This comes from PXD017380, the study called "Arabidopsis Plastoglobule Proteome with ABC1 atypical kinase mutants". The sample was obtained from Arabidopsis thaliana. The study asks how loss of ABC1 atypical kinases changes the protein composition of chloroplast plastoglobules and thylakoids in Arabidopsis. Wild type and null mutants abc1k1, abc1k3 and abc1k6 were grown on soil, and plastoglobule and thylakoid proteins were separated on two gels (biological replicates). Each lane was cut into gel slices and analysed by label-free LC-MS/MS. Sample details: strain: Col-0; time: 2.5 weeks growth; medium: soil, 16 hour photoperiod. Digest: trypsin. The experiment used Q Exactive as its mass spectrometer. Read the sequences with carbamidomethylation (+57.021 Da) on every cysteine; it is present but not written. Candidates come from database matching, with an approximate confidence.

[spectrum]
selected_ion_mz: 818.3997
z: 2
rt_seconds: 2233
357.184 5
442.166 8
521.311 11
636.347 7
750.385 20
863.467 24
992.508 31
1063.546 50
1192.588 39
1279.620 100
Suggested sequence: DGALSEAELNDFQVK
Reliability: confident, 99%
Elemental formula: C70H110N18O27 | Precursor error: +3.7 ppm | Share of listed intensity explained: 93%
Labelled peaks:
y11: 1279.620
y9: 1063.546
y10: 1192.588
y8: 992.508
y7: 863.467
y6: 750.385
y4: 521.311